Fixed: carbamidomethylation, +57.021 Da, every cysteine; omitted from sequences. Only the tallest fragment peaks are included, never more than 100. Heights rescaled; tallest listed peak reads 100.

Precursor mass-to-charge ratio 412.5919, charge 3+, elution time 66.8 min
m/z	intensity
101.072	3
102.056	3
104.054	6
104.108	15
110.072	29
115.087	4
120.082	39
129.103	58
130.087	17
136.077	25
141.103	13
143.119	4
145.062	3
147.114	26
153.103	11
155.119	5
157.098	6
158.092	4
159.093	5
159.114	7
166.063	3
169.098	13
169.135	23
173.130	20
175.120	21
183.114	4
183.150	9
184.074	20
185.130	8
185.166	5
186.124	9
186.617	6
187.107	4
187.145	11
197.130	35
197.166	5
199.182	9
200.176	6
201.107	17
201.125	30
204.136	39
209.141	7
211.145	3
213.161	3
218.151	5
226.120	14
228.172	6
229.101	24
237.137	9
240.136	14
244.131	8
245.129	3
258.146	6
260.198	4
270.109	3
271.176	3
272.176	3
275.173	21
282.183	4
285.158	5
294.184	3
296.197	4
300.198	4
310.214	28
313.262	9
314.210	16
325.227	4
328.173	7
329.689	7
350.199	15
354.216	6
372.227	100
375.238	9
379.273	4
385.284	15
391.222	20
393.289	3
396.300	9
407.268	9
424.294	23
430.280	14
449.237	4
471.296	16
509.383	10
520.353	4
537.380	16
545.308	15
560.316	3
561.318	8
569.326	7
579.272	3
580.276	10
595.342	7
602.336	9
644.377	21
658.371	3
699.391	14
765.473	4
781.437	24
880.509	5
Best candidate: KVPVLPMVPAGK
Confidence in the match: 99%
Lower-ranked matches: none found
Modifications: none
Formula: C58H102N14O13S
Precursor error: +5.4 ppm
Source protein: Acetolactate synthase (ILV2, A0A1D8PJF9)
Residues the ladder does not order: K1-V2
Identified fragments: 372.227 (y4), 129.103 (y1-H2O), 204.136 (y2), 310.214 (internal-PVL), 147.114 (y1), 424.294 (b4), 275.173 (y3), 130.087 (y1-NH3), 471.296 (y5), 537.380 (b5), 350.199 (y7(2+)), 699.391 (y7), 226.120 (internal-PAG), 509.383 (a5), 407.268 (b4-NH3), 396.300 (a4), 602.336 (y6), 186.124 (y2-H2O), 328.173 (internal-PMV), 354.216 (y4-H2O), 104.054 (imm(M)), 258.146 (y3-NH3), 228.172 (b2), 200.176 (a2), 186.617 (y4(2+)), 765.473 (b7), 296.197 (internal-VPV), 187.107 (y2-NH3), 325.227 (b3), 520.353 (b5-NH3), 211.145 (b2-NH3)
Likely interfering peptide: VGSLVHVDAALR (3+, m/z 412.91): 157.098 (b2), 175.120 (y1), 244.131 (b3), 430.280 (y4), 545.308 (y5), 644.377 (y6), 781.437 (y7), 880.509 (y8)

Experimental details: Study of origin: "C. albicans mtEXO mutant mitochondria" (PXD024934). The origin of the sample is Candida albicans. The study examines how loss of the main mitochondrial RNA-degrading complex (mtEXO) changes the mitochondrial proteome of Candida albicans. Proteins from mitochondria isolated from mutant and control strains were compared by LC-MS/MS. Recorded for this sample: material: isolated mitochondria; extract: FASP trypsin digest. Protease for the digest: trypsin. Which instrument and fragmentation? LTQ Orbitrap Elite and HCD.